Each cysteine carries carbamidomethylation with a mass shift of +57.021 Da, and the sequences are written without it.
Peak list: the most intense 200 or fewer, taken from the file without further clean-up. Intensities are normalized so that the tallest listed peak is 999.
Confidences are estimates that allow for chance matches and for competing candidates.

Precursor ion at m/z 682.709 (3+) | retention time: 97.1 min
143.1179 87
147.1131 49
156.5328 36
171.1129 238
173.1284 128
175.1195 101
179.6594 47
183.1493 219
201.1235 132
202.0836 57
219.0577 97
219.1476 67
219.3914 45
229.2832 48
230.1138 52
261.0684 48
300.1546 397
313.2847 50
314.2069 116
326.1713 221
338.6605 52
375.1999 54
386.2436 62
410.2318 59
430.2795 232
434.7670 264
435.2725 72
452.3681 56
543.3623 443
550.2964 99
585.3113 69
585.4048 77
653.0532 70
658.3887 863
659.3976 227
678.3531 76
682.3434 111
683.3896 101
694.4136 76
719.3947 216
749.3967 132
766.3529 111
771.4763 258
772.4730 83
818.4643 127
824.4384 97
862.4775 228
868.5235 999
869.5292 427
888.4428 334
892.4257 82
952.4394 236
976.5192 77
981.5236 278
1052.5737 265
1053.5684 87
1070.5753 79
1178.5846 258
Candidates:
1. VAEIHQALNSDPIDLAALR - 0.99
Modifications: none | Molecular formula: C89H148N26O29 | Intensity explained: 66% | Protein's organism: Mus musculus | Measured neutral mass: 2045.105 Da | Residues whose order the peaks leave open: V1-A2, I4-H5, S10-D11, A16-L18
Ions assigned: 175.1195 y1, 430.2795 y4, 543.3623 y5, 658.3887 y6, 771.4763 y7, 386.2436 y7^2, 868.5235 y8, 434.7670 y8^2, 1070.5753 y10, 171.1129 b2, 300.1546 b3, 550.2964 b5, 678.3531 b6, 749.3967 b7, 375.1999 b7^2, 862.4775 b8, 976.5192 b9, 1178.5846 b11, 1052.5737 y10-18, 143.1179 a2, 202.0836 int NS, 326.1713 int DPI, 435.2725 y8^2 M+1, 659.3976 y6 M+1, 772.4730 y7 M+1, 869.5292 y8 M+1, 1053.5684 y10-18 M+1
Looks chimeric with: SLIAYVGDSTVLK, 2+, precursor 683.39. Ions: 147.1131 y1, 201.1235 b2, 314.2069 b3, 719.3947 y7, 818.4643 y8, 981.5236 y9

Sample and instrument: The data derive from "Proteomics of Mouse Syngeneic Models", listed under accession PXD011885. The biological source of the sample is Mus musculus. Conditions of this sample: strain: RENCA; tumor type: renal cancer; extract: membrane-enriched fraction. Digestion enzyme: trypsin. These are HCD spectra acquired on Q Exactive.